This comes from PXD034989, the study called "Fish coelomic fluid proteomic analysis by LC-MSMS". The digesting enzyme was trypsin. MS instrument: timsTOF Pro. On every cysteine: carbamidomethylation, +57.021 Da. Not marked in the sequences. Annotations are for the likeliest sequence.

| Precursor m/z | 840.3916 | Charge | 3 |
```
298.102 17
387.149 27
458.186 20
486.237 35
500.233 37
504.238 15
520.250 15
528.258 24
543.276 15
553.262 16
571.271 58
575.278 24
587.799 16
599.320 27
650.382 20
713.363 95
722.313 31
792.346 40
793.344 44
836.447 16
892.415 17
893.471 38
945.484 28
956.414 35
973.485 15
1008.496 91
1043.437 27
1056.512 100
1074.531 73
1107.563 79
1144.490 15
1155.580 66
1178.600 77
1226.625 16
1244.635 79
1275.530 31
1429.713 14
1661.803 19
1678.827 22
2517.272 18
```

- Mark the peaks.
  504.238 = y4, 575.278 = y5, 722.313 = y6, 793.344 = y7, 956.414 = y8, 1043.437 = y9, 1144.490 = y10, 1275.530 = y11, 486.237 = b4, 599.320 = b5, 713.363 = b6, 973.485 = b8, 1074.531 = b9, 1244.635 = b11, 892.415 = y8-CH4SO, 1056.512 = b9-H2O, 1155.580 = b10-H2O, 1226.625 = b11-H2O, 945.484 = a8

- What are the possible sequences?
  LPQM(+15.99)INPYTVAMTSYAM(+15.99)ANENK
Certainty: very strong, 99%
Likely interfering peptide: EADALAVDGGEVYIAGK [z=2] - 387.149 = b4, 500.233 = b5, 571.271 = b6, 650.382 = y6, 836.447 = y8, 893.471 = y9, 1008.496 = y10, 1107.563 = y11, 1178.600 = y12